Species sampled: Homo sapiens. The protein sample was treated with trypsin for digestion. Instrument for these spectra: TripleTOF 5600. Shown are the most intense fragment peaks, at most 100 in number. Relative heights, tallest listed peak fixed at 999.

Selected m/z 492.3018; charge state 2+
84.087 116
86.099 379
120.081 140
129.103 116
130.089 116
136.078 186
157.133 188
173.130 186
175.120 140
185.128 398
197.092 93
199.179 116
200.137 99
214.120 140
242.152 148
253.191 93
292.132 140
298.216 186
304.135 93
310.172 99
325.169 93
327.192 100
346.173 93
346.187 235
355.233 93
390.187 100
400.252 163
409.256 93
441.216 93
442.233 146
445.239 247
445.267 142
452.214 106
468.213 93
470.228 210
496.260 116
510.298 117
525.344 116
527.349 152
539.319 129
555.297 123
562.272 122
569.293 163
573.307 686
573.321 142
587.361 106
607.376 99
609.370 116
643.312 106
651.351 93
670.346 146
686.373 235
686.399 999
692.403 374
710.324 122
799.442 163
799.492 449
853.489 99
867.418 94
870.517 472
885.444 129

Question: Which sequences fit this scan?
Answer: LAILQVGNR 0.99

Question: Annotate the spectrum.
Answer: y1 at 175.120; y3 at 346.187; y5 at 573.307; y6 at 686.399; y7 at 799.492; y7^2+ at 400.252; y8 at 870.517; b2 at 185.128; b3 at 298.216; y8-NH3 at 853.489; a2 at 157.133; internal ILQ at 355.233; imm(L/I) at 86.099

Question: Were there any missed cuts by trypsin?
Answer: Zero.

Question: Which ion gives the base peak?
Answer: Identity of m/z 686.399: y6 - the last 6 residues (LQVGNR), charge 1+.